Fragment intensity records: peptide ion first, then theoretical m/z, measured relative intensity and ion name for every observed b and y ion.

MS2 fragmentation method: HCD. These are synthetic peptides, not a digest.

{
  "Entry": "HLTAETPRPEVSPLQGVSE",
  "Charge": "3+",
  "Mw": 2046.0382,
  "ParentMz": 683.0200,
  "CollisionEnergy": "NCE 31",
  "MZ": [148.060, 235.092, 251.150, 327.166, 334.161, 352.198, 391.182, 423.235, 453.743, 519.241, 552.278, 566.791, 616.325, 653.325, 659.841, 708.367, 729.378, 750.378, 764.910, 816.410, 828.939, 848.431, 857.450, 906.479, 906.984, 950.500, 1231.643, 1318.675, 1528.812],
  "rel_int": [27, 100, 74, 3, 1, 7, 4, 4, 2, 3, 7, 4, 13, 5, 63, 7, 2, 1, 48, 1, 21, 14, 69, 1, 10, 1, 2, 5, 3],
  "label": ["y(1)", "y(2)", "b(2)", "b(6)(2+)", "y(3)", "b(3)", "y(4)", "b(4)", "b(8)(2+)", "y(5)", "b(5)", "b(10)(2+)", "b(11)(2+)", "b(6)", "b(12)(2+)", "b(13)(2+)", "y(7)", "b(7)", "b(14)(2+)", "y(8)", "b(15)(2+)", "y(16)(2+)", "b(16)(2+)", "b(8)", "b(17)(2+)", "b(18)(2+)", "b(11)", "b(12)", "b(14)"]
}

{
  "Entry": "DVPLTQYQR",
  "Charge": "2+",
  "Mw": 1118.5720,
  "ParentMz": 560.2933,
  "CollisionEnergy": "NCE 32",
  "MZ": [175.119, 215.103, 297.653, 303.178, 312.155, 348.177, 404.719, 453.246, 466.241, 594.299, 695.347, 808.431, 905.484],
  "rel_int": [6, 10, 1, 3, 3, 2, 1, 100, 11, 16, 88, 32, 55],
  "label": ["y(1)", "b(2)", "y(4)(2+)", "y(2)", "b(3)", "y(5)(2+)", "y(6)(2+)", "y(7)(2+)", "y(3)", "y(4)", "y(5)", "y(6)", "y(7)"]
}

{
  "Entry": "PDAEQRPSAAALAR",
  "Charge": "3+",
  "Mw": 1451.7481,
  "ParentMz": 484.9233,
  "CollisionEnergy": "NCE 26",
  "MZ": [175.119, 213.087, 246.156, 251.161, 284.124, 349.167, 359.240, 378.722, 397.693, 413.167, 430.277, 441.209, 456.772, 476.728, 501.314, 512.246, 520.802, 547.765, 572.352, 585.323, 604.307, 620.841, 639.826, 659.383, 678.355, 697.326, 756.436],
  "rel_int": [4, 23, 1, 1, 7, 6, 2, 2, 1, 5, 3, 2, 5, 3, 3, 3, 27, 3, 1, 19, 1, 81, 1, 1, 100, 1, 4],
  "label": ["y(1)", "b(2)", "y(2)", "y(5)(2+)", "b(3)", "b(6)(2+)", "y(3)", "y(8)(2+)", "b(7)(2+)", "b(4)", "y(4)", "b(8)(2+)", "y(9)(2+)", "b(9)(2+)", "y(5)", "b(10)(2+)", "y(10)(2+)", "b(11)(2+)", "y(6)", "y(11)(2+)", "b(12)(2+)", "y(12)(2+)", "b(13)(2+)", "y(7)", "y(13)(2+)", "b(6)", "y(8)"]
}

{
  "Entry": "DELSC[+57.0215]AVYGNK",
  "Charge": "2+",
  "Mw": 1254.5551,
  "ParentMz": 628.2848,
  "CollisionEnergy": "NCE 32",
  "MZ": [147.113, 245.077, 261.156, 318.177, 481.241, 651.346, 811.377, 898.409, 1011.493],
  "rel_int": [100, 83, 42, 36, 47, 22, 44, 57, 29],
  "label": ["y(1)", "b(2)", "y(2)", "y(3)", "y(4)", "y(6)", "y(7)", "y(8)", "y(9)"]
}